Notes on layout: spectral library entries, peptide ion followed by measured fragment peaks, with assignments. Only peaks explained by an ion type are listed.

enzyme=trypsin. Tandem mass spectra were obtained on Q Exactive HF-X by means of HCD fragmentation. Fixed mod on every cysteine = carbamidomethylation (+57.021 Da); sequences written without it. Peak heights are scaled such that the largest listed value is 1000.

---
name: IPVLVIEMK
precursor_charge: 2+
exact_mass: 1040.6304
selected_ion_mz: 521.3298
mz: [104.055, 129.104, 130.088, 147.115, 169.136, 183.152, 185.167, 197.131, 211.147, 213.163, 215.143, 243.137, 278.157, 310.217, 342.208, 389.190, 407.201, 409.287, 455.294, 464.787, 619.357, 651.418, 732.443, 831.513, 928.566]
RelativeIntensity: [37, 174, 87, 181, 611, 190, 54, 505, 211, 83, 45, 43, 313, 292, 44, 62, 91, 137, 53, 1000, 262, 104, 771, 408, 292]
assignment: ["imm M", "y1-H2O+", "y1-NH3+", "y1+", "int PV-CO", "a2+", "int VL-CO", "int PV", "b2+", "int VL", "int IE-CO", "int IE", "y2+", "b3+", "int VIE", "y3-H2O+", "y3+", "int PVLV", "int LVIE", "y8++", "y5+", "int PVLVIE", "y6+", "y7+", "y8+"]
P(correct): 99%

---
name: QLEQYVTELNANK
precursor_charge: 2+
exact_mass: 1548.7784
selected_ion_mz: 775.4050
mz: [101.073, 129.104, 136.078, 147.115, 214.158, 225.126, 242.153, 258.112, 261.159, 332.198, 354.170, 371.197, 446.242, 482.232, 559.327, 645.297, 688.370, 766.402, 789.421, 888.491, 1051.557, 1179.608, 1308.658]
RelativeIntensity: [258, 359, 307, 255, 811, 346, 476, 322, 297, 233, 348, 502, 421, 515, 365, 355, 264, 919, 1000, 701, 587, 276, 402]
assignment: ["a1+", "y1-H2O+", "imm Y", "y1+", "a2+", "b2-NH3+", "b2+", "int EQ", "y2+", "y3+", "b3-NH3+", "b3+", "y4+", "b4-NH3+", "y5+", "b5-NH3+", "y6+", "p-H2O++", "y7+", "y8+", "y9+", "y10+", "y11+"]
P(correct): 99%

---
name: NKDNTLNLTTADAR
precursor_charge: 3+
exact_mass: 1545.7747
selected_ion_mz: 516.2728
mz: [175.122, 187.147, 200.142, 215.142, 228.138, 246.160, 361.188, 432.225, 533.275, 555.260, 556.248, 573.267, 634.325, 686.358, 747.409, 800.401, 861.456]
RelativeIntensity: [702, 153, 142, 146, 124, 1000, 130, 226, 819, 189, 135, 363, 814, 164, 244, 279, 486]
assignment: ["y1+", "int TL-CO", "int LN-CO", "int TL", "int LN", "y2+", "y3+", "y4+", "y5+", "b5-H2O+", "b5-NH3+", "b5+", "y6+", "b6+", "y7+", "b7+", "y8+"]
P(correct): 99%

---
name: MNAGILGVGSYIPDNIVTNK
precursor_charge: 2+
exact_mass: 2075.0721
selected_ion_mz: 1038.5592
mz: [104.055, 242.153, 243.112, 246.094, 261.160, 317.132, 356.197, 357.128, 362.208, 374.155, 440.221, 459.245, 461.279, 470.214, 487.240, 539.290, 572.331, 583.300, 600.326, 640.326, 657.348, 688.409, 739.392, 756.421, 882.475, 883.465, 900.491, 1013.576, 1176.636, 1263.675, 1320.698, 1419.770, 1476.791, 1589.877]
RelativeIntensity: [64, 77, 124, 132, 78, 99, 209, 149, 252, 321, 112, 217, 203, 191, 235, 113, 68, 126, 75, 159, 62, 152, 146, 88, 61, 101, 1000, 184, 140, 117, 550, 99, 328, 187]
assignment: ["imm M", "int AGI", "int NAG", "b2+", "y2+", "b3+", "int NAGI", "b4-NH3+", "y3+", "b4+", "int IPDN", "a5+", "y4+", "b5-NH3+", "b5+", "int PDNIV", "a6+", "b6-NH3+", "b6+", "b7-NH3+", "b7+", "y6+", "b8-NH3+", "b8+", "y8-H2O+", "y8-NH3+", "y8+", "y9+", "y10+", "y11+", "y12+", "y13+", "y14+", "y15+"]
P(correct): 95%
Alternatives: NMAGILGVGSYIPDNIVTNK (5%)